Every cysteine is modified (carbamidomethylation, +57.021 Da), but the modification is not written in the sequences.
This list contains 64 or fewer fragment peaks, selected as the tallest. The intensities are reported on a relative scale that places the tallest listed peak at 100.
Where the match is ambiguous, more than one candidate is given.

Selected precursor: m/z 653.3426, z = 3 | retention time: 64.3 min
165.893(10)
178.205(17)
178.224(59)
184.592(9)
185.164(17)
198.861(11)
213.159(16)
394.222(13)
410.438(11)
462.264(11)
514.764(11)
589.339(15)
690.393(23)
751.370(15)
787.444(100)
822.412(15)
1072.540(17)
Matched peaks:
589.34 y4+
690.39 y5+ +T
787.44 y6+ +P
394.22 y6++
213.16 b2+ +VL
185.16 a2+
Match: VLFSYGYGANVPTTAK[GG]R [0.90]
Modified residues: a diglycine remnant of ubiquitin on K16
Intensity explained: 50%
Bond coverage: 4 of 16
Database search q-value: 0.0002
Protein match: Progesterone-induced-blocking factor 1 (PIBF1, Q8WXW3)

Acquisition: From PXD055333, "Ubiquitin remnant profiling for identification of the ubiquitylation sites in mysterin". The sample originates from Homo sapiens. The protease here was trypsin. Measured on Orbitrap Fusion Lumos (HCD).